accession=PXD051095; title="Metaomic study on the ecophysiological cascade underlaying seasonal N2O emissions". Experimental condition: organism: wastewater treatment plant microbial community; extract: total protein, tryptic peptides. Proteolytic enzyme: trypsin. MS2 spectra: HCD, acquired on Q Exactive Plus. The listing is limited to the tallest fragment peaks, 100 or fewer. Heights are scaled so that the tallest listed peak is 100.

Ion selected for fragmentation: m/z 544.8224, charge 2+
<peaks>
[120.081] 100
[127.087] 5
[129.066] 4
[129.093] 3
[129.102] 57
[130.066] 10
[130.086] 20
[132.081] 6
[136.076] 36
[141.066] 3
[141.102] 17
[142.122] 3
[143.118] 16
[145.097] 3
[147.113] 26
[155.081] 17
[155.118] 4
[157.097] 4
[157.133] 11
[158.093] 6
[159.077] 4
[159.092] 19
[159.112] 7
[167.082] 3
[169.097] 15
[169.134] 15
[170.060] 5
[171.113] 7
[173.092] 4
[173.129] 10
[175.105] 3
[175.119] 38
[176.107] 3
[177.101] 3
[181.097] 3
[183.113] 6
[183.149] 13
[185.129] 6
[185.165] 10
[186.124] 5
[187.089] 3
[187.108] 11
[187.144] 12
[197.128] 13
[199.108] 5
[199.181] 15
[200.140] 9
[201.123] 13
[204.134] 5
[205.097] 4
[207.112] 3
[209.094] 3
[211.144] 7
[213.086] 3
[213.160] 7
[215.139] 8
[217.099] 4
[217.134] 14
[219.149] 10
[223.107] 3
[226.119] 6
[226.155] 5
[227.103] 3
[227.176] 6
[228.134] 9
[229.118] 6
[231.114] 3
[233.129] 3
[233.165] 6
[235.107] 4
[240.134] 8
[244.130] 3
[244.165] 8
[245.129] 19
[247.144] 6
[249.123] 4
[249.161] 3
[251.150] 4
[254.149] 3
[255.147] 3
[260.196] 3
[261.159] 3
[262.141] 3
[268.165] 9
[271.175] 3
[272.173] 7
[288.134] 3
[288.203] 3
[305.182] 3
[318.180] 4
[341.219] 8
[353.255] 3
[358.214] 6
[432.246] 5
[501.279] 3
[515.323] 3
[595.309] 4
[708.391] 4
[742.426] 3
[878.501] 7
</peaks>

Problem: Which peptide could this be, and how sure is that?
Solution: IPGILYGLDK, probability 99%

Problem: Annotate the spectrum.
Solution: 129.102 (y1-H2O); 136.076 (immonium Y); 147.113 (y1); 130.086 (y1-NH3); 183.149 (a2); 268.165 (b3); 211.144 (b2); 878.501 (y8); 432.246 (y4); 708.391 (y6); 595.309 (y5); 262.141 (y2); 244.130 (y2-H2O)

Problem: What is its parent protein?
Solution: Large ribosomal subunit protein bL25 (rplY, R4YY61, Candidatus Neomicrothrix), residues 32 to 41.

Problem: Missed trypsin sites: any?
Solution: No.

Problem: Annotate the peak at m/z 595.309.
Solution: Peak m/z 595.309 -> y5: the last 5 residues (YGLDK), charge 1+.